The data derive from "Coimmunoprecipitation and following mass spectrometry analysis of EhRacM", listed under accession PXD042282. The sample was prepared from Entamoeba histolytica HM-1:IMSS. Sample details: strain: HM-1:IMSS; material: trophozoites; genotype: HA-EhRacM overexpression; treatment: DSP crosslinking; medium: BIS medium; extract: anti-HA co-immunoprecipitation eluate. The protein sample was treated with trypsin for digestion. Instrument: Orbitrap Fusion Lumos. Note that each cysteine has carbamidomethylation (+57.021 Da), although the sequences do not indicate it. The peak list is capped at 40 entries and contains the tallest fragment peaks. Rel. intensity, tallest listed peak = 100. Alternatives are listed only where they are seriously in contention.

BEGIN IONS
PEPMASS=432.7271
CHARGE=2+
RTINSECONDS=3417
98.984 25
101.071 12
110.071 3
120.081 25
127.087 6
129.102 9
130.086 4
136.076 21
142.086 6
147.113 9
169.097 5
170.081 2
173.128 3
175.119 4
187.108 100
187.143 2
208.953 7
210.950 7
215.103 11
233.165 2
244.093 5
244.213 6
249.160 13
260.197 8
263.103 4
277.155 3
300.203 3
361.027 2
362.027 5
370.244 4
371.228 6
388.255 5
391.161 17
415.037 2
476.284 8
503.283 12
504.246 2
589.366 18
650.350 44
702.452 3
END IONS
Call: DVFDQLK (0.98)
Mods: none; Elemental formula: C39H61N9O13; Calculated mass: 863.4389 Da; Mass error: +0.9 ppm; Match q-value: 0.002; Protein: Uncharacterized protein (EHI_035430, C4LXX4); Residues: 1361-1367; Protein's organism: Entamoeba histolytica; Measured neutral mass: 863.440 Da
Annotated peaks:
y1 +K 147.113
y2 +L 260.197
y3 +Q 388.255
y4 +D 503.283
y5 +F 650.350
b2 +DV 215.103
y1-H2O 129.102
y1-NH3 130.086
y3-H2O 370.244
y3-NH3 371.228
a2 187.108
int(DQ) 244.093
int(FD) 263.103
int(FDQ) 391.161
int(FDQL) 504.246
Q immonium 101.071
F immonium 120.081